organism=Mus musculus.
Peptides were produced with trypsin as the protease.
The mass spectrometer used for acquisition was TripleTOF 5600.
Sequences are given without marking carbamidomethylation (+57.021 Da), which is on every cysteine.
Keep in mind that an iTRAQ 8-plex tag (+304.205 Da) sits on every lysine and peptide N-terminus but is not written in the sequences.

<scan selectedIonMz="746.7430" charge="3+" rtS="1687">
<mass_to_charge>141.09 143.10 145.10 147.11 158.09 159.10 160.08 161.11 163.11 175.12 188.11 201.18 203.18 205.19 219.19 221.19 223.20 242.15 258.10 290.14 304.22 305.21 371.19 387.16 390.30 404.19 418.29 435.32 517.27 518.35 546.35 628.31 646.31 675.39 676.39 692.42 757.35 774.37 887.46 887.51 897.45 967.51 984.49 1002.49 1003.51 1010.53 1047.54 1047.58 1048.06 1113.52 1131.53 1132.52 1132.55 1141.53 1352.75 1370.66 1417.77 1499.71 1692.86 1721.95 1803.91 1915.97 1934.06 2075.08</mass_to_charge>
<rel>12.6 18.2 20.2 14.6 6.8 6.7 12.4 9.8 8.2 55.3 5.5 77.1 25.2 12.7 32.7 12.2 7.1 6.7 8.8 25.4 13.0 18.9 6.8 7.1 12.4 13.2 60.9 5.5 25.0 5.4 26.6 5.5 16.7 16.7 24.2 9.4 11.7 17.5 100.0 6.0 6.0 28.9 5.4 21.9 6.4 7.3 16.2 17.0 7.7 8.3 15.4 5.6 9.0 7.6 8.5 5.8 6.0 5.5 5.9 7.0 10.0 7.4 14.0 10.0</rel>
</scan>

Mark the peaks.
175.12  y1 +R
290.14  y2 +D
404.19  y3 +N
517.27  y4 +L
646.31  y5 +E
774.37  y6 +Q
887.46  y7 +L
1002.49  y8 +D
1131.53  y9 +E
1692.86  y11 +EK
418.29  b1 +L
546.35  b2 +Q
675.39  b3 +E
676.39  b6++ +KED
1721.95  b9 +LQE
158.09  y1-NH3
387.16  y3-NH3
628.31  y5-H2O
757.35  y6-NH3
984.49  y8-H2O
1113.52  y9-H2O
1803.91  y12-NH3
390.30  a1
518.35  a2
242.15  internal LQ
371.19  internal LQE

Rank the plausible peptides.
LQEKEDLQELNDR (0.99)

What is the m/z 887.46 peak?
Peak at m/z 887.46, assigned y7: the last 7 residues (LQELNDR), charge 1+.

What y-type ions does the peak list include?
y1, y2, y3, y4, y5, y6, y7, y8, y9 and y11.